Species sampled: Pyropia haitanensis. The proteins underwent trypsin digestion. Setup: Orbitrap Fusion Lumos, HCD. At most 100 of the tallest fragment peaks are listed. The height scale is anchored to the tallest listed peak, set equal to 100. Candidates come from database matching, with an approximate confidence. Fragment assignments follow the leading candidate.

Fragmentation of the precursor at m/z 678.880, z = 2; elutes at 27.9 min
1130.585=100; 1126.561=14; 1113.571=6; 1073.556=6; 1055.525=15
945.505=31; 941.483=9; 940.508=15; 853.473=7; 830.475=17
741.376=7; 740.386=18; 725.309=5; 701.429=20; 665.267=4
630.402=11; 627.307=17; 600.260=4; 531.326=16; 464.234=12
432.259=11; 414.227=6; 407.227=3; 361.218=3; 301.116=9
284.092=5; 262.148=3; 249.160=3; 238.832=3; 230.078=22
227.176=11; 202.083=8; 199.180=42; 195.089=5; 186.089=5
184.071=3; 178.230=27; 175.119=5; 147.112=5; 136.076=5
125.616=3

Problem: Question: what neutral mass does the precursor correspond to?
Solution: M = (m/z − 1.00728) × 2 = 1355.745 Da.

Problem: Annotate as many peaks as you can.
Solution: 175.119 is y(1), 262.148 is y(2), 361.218 is y(3), 432.259 is y(4), 531.326 is y(5), 630.402 is y(6), 701.429 is y(7), 830.475 is y(8), 945.505 is y(9), 1073.556 is y(10), 1130.585 is y(11), 227.176 is b(2), 407.227 is y(8)-NH3²⁺, 1113.571 is y(11)-NH3, 199.180 is a(2), 186.089 is internal-GQ

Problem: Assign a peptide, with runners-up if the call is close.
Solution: IIGQDEAVVAVSR
Probability correct: 99%
Likely also present: NDADSLLYSTEK, 2+, precursor 678.32. Ions: 147.112 is y(1), 230.078 is b(2), 301.116 is b(3), 464.234 is y(4), 740.386 is y(6), 853.473 is y(7), 1055.525 is y(9), 1126.561 is y(10)